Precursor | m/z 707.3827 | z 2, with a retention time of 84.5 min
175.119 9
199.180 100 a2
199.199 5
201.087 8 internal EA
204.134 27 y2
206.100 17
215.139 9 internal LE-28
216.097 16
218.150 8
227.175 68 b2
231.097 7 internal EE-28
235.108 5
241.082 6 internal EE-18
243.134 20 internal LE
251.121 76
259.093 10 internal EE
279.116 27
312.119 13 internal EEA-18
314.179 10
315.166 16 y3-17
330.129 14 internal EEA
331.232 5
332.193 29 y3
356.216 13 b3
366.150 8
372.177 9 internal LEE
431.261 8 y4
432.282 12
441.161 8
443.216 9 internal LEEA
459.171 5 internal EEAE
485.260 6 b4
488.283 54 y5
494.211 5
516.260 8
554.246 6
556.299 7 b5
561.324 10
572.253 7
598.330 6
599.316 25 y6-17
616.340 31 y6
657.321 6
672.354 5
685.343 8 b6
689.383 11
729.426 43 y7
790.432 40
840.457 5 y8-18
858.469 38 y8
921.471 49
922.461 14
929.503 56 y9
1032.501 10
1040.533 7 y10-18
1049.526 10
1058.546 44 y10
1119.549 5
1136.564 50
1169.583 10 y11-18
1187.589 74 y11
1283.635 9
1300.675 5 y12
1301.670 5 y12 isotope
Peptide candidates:
1. LLEEAELQGVQGK (confidence 0.99)
Molecular formula: C61H104N16O22; Calculated monoisotopic mass: 1412.7511 Da; Mass error: -0.2 ppm; Matched intensity: 63%; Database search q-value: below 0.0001; Species: Aquifex aeolicus; Residues whose order the peaks leave open: G12-K13
Probable co-eluting peptide: MFSQMTQETLAK/2 at m/z 707.84, with 218.150 [y2], 279.116 [b2], 331.232 [y3], 366.150 [b3], 432.282 [y4], 561.324 [y5], 689.383 [y6], 790.432 [y7], 921.471 [y8], 1049.526 [y9], 1136.564 [y10], 1283.635 [y11]

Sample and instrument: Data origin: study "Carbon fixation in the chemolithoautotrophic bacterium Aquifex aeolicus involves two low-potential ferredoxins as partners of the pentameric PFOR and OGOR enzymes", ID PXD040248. The specimen is from Aquifex aeolicus. Sample details: strain: VF5; material: cells; medium: SME mineral medium with thiosulfate under H2/CO2; time: late exponential phase; extract: total protein extract (5% SDS), S-Trap digestion. Enzyme used for proteolysis: trypsin. Spectra were recorded on Q Exactive using HCD fragmentation.